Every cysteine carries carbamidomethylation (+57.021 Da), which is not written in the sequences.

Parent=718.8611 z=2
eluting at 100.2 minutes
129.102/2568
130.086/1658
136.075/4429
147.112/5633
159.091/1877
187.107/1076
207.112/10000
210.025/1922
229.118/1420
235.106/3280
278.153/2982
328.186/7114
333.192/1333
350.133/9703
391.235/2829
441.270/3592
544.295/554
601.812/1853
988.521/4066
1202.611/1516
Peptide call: AYDVNNGKELWK - 0.90
Mods: none
Error: -1.3 ppm
Bonds covered: 5 of 11
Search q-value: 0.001
Protein match: Quinoprotein glucose dehydrogenase (gcd, Q88MX4)
Location: 744-755
Species: Pseudomonas putida
Observed mass: 1435.708 Da
Residues the ladder does not order: A1-Y2, N5-L10
Peaks accounted for:
129.102 → y1-H2O
130.086 → y1-NH3
136.075 → immonium Y
147.112 → y1
159.091 → immonium W
207.112 → a2
235.106 → b2
333.192 → y2
350.133 → b3
544.295 → y9++
601.812 → y10++
988.521 → y8
1202.611 → y10

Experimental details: The specimen is from Pseudomonas putida KT2440. Protease for the digest: trypsin. Run on LTQ Orbitrap XL.